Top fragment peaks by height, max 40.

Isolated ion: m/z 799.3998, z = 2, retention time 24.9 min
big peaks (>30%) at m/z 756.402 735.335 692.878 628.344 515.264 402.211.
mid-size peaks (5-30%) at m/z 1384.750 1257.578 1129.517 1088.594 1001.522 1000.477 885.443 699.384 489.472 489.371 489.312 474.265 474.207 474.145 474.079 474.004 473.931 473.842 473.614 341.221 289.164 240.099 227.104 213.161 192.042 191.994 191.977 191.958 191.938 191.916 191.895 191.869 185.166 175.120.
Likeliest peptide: VLQQEDEGALPENR - firm
PTMs: none | Calculated mass: 1596.7744 Da | Error: +6.7 ppm | Intensity explained: 46% | Cleavages seen: 11 of 13 | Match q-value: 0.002 | Protein: Structure-specific endonuclease subunit SLX4 (SLX4, Q8IY92) | Organism: Homo sapiens | Observed mass: 1596.785 Da | Termini: one end was not made by the enzyme | Residues whose order the peaks leave open: V1-L2, P11-E12
Peak annotations:
175.120 → y(1)
289.164 → y(2)
515.264 → y(4)
628.344 → y(5)
699.384 → y(6)
756.402 → y(7)
885.443 → y(8)
1000.477 → y(9)
1129.517 → y(10)
1257.578 → y(11)
213.161 → b(2)
341.221 → b(3)
185.166 → a(2)
227.104 → int. PE

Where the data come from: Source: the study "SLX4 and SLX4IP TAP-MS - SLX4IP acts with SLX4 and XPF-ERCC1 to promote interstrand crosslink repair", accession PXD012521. Organism of origin: Homo sapiens. Recorded for this sample: strain: HEK293T; material: cells; treatment: untreated; extract: tandem affinity purification (streptavidin and S-protein beads). For digestion, trypsin was used. Instrument: Q Exactive, HCD.